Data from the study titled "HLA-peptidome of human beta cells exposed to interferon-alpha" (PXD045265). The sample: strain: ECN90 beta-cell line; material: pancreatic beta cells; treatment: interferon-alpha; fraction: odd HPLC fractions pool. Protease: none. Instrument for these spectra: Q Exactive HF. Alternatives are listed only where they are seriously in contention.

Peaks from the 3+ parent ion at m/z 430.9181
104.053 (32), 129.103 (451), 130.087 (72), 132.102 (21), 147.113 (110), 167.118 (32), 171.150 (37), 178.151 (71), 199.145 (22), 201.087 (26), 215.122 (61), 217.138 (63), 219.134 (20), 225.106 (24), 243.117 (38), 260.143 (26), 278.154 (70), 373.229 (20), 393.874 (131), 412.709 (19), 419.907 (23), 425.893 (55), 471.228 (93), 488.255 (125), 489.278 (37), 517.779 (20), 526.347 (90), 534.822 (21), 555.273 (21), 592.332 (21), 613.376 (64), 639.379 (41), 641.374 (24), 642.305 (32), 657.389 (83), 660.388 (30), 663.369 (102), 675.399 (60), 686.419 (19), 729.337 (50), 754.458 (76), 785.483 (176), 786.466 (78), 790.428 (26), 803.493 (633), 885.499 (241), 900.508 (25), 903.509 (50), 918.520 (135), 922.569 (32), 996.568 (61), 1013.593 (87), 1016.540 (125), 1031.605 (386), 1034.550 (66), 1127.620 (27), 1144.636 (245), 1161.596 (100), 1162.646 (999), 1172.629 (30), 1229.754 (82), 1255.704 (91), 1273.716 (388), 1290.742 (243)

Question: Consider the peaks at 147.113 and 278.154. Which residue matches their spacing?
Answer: Observed 131.041, residue mass 131.040, matched to methionine (M).

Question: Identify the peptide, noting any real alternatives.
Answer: KMLDQRIKMK [0.99]

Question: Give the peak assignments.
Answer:
104.053: imm. M
129.103: y1-H2O
130.087: y1-NH3
147.113: y1
243.117: b2-NH3
260.143: b2
278.154: y2
373.229: b3
471.228: b4-NH3
488.255: b4
526.347: internal QRIK
786.466: y6-NH3
803.493: y6
885.499: b7
900.508: y7-H2O
918.520: y7
996.568: b8-NH3
1013.593: b8
1031.605: y8
1144.636: b9
1162.646: y9
1290.742: prec

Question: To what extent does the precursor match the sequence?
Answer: theoretical_mz=430.9177; error=+1.0 ppm.

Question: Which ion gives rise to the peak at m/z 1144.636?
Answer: The ion b9 gives the peak at m/z 1144.636; it corresponds to the first 9 residues (KMLDQRIKM), charge 1+.

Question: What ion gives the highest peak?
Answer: m/z 1162.646 corresponds to y9, i.e. the last 9 residues (MLDQRIKMK), charge 1+.